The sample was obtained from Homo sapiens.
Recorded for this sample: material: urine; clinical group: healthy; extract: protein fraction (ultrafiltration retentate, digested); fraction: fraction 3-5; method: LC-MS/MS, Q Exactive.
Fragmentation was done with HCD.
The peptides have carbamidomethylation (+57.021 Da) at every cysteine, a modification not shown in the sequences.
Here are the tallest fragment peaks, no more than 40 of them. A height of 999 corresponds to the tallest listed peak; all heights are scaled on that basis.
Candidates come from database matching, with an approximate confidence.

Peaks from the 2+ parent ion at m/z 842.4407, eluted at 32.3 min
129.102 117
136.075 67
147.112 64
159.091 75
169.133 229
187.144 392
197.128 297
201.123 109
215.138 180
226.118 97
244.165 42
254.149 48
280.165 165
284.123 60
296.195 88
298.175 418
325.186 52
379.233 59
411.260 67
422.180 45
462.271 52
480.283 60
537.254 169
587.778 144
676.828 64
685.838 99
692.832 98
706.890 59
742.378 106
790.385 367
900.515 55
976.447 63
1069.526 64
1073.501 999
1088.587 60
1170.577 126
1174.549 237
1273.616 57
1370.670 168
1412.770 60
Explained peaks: y3 +SCR at 422.180, y7 at 790.385, y9 +GE at 976.447, y10 +P at 1073.501, y10++ at 537.254, y11 +T at 1174.549, y11++ at 587.778, y12 +V at 1273.616, y13 +P at 1370.670, y13++ at 685.838, y14++ +L at 742.378, b2 +LS at 201.123, b4 +LP at 411.260, y13-H2O++ at 676.828, b3-H2O at 296.195, PV-CO internal at 169.133, PV internal at 197.128, SLP-H2O internal at 280.165, PGE internal at 284.123, SLP internal at 298.175
ID: LSLPVTPGEPASISCR
Estimated probability: 0.99
Molecular formula: C72H122N20O24S
Precursor error: +0.4 ppm
Share of listed intensity explained: 68%
Bonds covered: 8 of 15
Precursor neutral mass: 1682.867 Da
Order not fixed by the main ion series: L1-S2, G8-E9, P10-I13, S14-R16